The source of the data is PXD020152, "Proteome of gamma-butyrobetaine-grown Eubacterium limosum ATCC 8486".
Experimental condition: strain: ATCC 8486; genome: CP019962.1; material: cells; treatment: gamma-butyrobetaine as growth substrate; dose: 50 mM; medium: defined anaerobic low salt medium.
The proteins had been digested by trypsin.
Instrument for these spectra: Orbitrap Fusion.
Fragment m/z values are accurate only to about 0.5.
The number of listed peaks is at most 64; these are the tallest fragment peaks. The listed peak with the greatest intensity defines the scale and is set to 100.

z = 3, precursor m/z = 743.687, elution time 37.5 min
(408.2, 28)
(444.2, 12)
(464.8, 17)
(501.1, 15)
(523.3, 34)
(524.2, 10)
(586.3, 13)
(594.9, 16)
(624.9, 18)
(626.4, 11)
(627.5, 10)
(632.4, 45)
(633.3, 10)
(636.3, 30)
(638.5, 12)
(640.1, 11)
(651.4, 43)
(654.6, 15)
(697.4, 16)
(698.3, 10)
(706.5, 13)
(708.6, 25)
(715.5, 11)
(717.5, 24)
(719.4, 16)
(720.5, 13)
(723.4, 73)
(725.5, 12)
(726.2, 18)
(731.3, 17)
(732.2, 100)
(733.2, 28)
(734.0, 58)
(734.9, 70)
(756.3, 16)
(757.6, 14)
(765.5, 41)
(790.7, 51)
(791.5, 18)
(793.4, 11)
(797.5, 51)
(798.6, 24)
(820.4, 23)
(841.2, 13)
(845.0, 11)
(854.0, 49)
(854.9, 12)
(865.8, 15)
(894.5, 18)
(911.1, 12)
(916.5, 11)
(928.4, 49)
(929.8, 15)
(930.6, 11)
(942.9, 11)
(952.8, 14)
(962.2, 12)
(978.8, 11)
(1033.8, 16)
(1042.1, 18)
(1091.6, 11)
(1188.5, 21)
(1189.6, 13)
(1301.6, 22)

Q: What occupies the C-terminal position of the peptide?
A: Lysine, K.

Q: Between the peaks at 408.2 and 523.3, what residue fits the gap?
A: The spacing comes out at 115.1. That corresponds to aspartate (D), residue mass 115.0.

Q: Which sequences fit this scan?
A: GPTAAEVAGSFEAIYEIDTC[+57.0215]K (firm, 99%)

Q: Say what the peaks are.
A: y3 (408.2), y7++ (464.8), y4 (523.3), y4 isotope (524.2), b13++ (594.9), b7 (626.4), y5 (636.3), b14++ (651.4), b8 (697.4), y6 (765.5), b16++ (797.5), b17++ (854.0), y16++ (916.5), y7 (928.4), b19++ (962.2), b20++ (1042.1), b13 (1188.5), b13 isotope (1189.6), b14 (1301.6)

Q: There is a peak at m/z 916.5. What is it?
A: m/z 916.5 represents y16++, namely the last 16 residues (EVAGSFEAIYEIDTCK), charge 2+.

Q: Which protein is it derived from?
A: Anthranilate phosphoribosyltransferase (trpD, A0AAC9W475), residues 55 to 75; the same sequence is also encoded elsewhere (other genes: 1).

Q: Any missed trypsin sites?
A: None present.